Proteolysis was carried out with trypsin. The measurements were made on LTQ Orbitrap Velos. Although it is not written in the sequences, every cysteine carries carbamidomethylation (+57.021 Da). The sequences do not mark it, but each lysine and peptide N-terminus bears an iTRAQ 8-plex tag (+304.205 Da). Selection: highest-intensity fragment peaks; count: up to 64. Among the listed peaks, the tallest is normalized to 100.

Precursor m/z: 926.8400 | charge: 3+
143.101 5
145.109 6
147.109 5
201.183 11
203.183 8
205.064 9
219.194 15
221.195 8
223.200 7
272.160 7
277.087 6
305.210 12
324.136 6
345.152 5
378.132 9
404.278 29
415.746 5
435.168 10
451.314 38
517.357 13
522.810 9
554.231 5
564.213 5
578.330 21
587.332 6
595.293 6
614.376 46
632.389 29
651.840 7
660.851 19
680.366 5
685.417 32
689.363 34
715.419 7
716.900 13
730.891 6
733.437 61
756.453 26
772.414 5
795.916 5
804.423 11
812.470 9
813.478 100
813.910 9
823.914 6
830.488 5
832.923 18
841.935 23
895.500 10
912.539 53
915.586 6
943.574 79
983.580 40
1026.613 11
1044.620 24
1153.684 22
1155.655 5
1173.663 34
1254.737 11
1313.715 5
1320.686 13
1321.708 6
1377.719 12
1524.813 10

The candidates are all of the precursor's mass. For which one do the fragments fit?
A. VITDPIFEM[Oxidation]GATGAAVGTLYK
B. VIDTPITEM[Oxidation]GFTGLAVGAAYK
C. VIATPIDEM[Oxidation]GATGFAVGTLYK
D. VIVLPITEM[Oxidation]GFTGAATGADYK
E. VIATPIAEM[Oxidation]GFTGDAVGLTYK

Option B, VIDTPITEM[Oxidation]GFTGLAVGAAYK. The number of matched b and y ions is 7 for A, 19 for B, 4 for C, 4 for D and 5 for E.

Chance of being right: 0.99
Matched peaks: 205.064: internal-M[Oxidation]G, 272.160: internal-TGL, 305.210: intact tag, 378.132: internal-TEM[Oxidation], 404.278: b1, 451.314: y1, 517.357: b2, 614.376: y2, 632.389: b3, 685.417: y3, 715.419: b4-H2O, 733.437: b4, 756.453: y4, 812.470: b5-H2O, 813.478: y5, 830.488: b5, 912.539: y6, 943.574: b6, 983.580: y7, 1026.613: b7-H2O, 1044.620: b7, 1153.684: y9, 1155.655: b8-H2O, 1173.663: b8, 1254.737: y10, 1313.715: b10-CH4SO, 1320.686: b9, 1377.719: b10